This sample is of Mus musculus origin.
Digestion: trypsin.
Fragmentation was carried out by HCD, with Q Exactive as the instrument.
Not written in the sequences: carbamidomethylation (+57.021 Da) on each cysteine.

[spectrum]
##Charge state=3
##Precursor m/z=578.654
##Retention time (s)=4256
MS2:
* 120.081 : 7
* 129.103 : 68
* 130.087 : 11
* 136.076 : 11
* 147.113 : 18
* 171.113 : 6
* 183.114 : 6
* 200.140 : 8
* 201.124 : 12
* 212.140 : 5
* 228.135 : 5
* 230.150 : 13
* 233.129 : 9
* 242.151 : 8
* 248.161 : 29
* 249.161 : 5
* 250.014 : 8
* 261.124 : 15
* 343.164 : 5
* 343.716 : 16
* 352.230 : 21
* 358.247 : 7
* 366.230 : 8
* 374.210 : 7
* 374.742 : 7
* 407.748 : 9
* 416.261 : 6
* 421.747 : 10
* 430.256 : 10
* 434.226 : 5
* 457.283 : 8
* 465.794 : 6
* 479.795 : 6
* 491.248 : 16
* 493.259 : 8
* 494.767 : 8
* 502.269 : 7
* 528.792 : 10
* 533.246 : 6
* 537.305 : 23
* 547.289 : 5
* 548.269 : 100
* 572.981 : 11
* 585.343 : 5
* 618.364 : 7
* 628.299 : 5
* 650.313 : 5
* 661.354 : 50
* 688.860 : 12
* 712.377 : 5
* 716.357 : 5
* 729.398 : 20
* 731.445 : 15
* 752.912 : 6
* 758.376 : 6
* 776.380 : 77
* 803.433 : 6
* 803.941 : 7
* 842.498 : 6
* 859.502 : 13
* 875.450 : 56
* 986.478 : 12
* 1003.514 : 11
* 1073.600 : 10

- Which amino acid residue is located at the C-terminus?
  K, that is, lysine.

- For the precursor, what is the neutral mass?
  1732.940 Da, the result of (m/z minus 1.00728) times 3.

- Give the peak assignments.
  {"129.10": "y1-H2O", "130.09": "y1-NH3", "136.08": "Imm-Y", "147.11": "y1", "171.11": "b3-NH3 2+", "200.14": "internal-QV-CO", "212.14": "b2-H2O", "228.14": "internal-QV", "230.15": "b2", "233.13": "internal-PY-CO", "242.15": "internal-IQ", "248.16": "y2", "261.12": "internal-PY", "343.16": "internal-QVD", "358.25": "b3", "366.23": "b6 2+", "374.21": "internal-PYI", "421.75": "b7-NH3 2+", "430.26": "b7 2+", "434.23": "y4", "479.80": "b8 2+", "491.25": "y5", "493.26": "y10-H2O 2+", "502.27": "internal-PYIQ", "528.79": "b9-NH3 2+", "537.31": "b9 2+", "548.27": "y6", "572.98": "precursor-NH3 3+", "585.34": "b10-NH3 2+", "618.36": "b5", "661.35": "y7", "688.86": "y13 2+", "731.45": "b6", "752.91": "y14 2+", "758.38": "y8-H2O", "776.38": "y8", "803.43": "y15 2+", "803.94": "y15 2+ isotope", "859.50": "b7", "875.45": "y9", "986.48": "y10-NH3", "1003.51": "y10", "1073.60": "b9"}

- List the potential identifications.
  KTKPYIQVDIGGGQ[+0.9840]TK (prob. 98%)